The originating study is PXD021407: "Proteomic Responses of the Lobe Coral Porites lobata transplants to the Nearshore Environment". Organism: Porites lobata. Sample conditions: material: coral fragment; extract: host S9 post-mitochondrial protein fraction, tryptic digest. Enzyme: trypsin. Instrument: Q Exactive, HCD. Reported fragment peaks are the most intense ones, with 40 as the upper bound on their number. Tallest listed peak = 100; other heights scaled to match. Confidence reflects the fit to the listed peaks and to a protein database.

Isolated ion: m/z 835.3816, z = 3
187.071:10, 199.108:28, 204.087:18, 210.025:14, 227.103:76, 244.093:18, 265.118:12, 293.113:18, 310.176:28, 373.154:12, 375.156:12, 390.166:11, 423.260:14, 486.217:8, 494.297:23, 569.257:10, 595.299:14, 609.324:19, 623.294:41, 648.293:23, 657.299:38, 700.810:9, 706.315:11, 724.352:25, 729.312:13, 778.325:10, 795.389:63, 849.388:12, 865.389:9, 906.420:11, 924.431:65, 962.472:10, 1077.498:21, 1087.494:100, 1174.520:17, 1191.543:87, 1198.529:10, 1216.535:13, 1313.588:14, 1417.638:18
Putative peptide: GEWIHPEIDNPEYEADDALYK - very strong, 99%
PTMs: none | Monoisotopic mass: 2503.1179 Da | Intensity explained: 88% | Bond coverage: 16 of 20 | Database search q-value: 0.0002 | Species: Porites lobata | Residues whose order the peaks leave open: G1-E2, I4-H5, P6-E7, Y20-K21
Peak labels: 310.176 (y2), 423.260 (y3), 494.297 (y4), 609.324 (y5), 724.352 (y6), 795.389 (y7), 924.431 (y8), 1087.494 (y9), 1216.535 (y10), 1313.588 (y11), 657.299 (y11^2), 187.071 (b2), 373.154 (b3), 623.294 (b5), 849.388 (b7), 962.472 (b8), 1077.498 (b9), 1191.543 (b10), 1417.638 (b12), 906.420 (y8-18), 1198.529 (y10-18), 648.293 (y11-18^2), 1174.520 (b10-17), 700.810 (b12-17^2), 595.299 (a5), 199.108 (int. PE-28), 227.103 (int. PE), 265.118 (int. EY-28), 293.113 (int. EY), 390.166 (int. PEY), 569.257 (int. PEIDN)